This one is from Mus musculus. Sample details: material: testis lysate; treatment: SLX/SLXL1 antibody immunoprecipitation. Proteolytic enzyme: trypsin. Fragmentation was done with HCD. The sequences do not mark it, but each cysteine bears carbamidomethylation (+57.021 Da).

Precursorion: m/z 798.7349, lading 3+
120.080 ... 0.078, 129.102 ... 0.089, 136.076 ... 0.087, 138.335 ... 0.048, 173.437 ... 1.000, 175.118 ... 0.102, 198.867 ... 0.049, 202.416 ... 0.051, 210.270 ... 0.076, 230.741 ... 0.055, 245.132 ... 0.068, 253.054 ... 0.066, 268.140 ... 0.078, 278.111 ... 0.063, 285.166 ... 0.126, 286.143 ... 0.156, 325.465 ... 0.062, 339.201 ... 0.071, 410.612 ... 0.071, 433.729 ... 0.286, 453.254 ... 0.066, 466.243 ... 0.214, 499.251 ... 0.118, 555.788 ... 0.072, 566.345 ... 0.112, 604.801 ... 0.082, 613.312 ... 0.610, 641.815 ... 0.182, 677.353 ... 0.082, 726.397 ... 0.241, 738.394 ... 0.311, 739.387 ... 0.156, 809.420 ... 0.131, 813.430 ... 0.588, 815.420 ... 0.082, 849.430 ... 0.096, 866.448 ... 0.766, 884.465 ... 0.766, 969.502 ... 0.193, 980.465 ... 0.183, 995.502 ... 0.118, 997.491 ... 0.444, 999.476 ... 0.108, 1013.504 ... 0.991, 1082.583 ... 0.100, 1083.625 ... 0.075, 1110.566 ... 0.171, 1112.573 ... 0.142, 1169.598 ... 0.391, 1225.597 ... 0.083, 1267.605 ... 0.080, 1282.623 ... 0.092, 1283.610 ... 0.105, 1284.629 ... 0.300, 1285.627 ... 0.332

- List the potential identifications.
  1. QRPALGDAGMLDGVEASLFYQR (98%)

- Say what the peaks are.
  120.080 = immonium F, 136.076 = immonium Y, 175.118 = y1, 245.132 = ML internal, 268.140 = b2-NH3, 285.166 = b2, 286.143 = LGD internal, 339.201 = PALG internal, 433.729 = b9++, 453.254 = b4, 466.243 = y3, 499.251 = b10++, 555.788 = b11++, 566.345 = b5, 604.801 = b12-NH3++, 613.312 = y4, 641.815 = b13++, 726.397 = y5, 738.394 = b7, 809.420 = b8, 813.430 = y6, 849.430 = b9-NH3, 866.448 = b9, 884.465 = y7, 969.502 = a10, 980.465 = b10-NH3, 995.502 = y8-H2O, 997.491 = b10, 1013.504 = y8, 1082.583 = a11, 1110.566 = b11, 1112.573 = y9, 1169.598 = y10, 1225.597 = b12, 1267.605 = y11-NH3, 1282.623 = b13, 1284.629 = y11, 1285.627 = y11 isotope

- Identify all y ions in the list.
  y1, y3, y4, y5, y6, y7, y8, y9, y10 and y11.